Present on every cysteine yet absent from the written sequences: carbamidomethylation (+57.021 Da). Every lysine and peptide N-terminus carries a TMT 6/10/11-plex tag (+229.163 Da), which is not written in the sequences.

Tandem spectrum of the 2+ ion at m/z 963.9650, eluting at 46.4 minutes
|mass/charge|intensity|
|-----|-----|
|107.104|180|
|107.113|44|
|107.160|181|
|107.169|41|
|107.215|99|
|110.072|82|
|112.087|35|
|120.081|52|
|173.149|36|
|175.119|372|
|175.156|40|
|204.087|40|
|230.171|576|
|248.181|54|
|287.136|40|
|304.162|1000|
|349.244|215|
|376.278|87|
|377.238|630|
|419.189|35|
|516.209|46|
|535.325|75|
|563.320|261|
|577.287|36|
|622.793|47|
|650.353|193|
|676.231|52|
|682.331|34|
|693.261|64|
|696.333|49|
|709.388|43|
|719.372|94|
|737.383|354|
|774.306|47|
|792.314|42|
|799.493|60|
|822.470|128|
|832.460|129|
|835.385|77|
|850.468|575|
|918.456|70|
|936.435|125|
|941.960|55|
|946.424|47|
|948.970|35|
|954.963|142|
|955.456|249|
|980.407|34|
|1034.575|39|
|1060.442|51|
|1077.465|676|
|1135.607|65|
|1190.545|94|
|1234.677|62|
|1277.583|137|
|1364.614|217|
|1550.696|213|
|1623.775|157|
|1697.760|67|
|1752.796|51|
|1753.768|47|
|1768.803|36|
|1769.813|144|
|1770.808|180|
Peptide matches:
1. FWSSLPSTVCNDER (confident)
Modified residues: only the fixed ones
Cleavages seen: 11 of 13
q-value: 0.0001
From protein: Glypican 4 (Gpc4, Q642B0)
Residues: 399-412
Measured neutral mass: 1925.915 Da
Residues the ladder does not order: S7-T8, C10-N11
Peak assignments:
112.087	imm. R-NH3
120.081	imm. F
175.119	y1
230.171	intact tag
287.136	y2-NH3
304.162	y2
349.244	a1
377.238	b1
419.189	y3
516.209	y4-NH3
535.325	a2
563.320	b2
650.353	b3
676.231	y5-NH3
693.261	y5
709.388	a4
719.372	b4-H2O
737.383	b4
822.470	a5
832.460	b5-H2O
850.468	b5
954.963	p-H2O++
955.456	p-NH3++
980.407	y8
1060.442	y9-NH3
1077.465	y9
1135.607	b8
1190.545	y10
1234.677	b9
1277.583	y11
1364.614	y12
1550.696	y13
1623.775	b12
1752.796	b13

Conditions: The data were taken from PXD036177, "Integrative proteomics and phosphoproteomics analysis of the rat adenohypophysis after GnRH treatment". Taxonomy: Rattus norvegicus. The enzyme used for digestion was trypsin. Fragmentation by HCD; spectra measured on Q Exactive HF.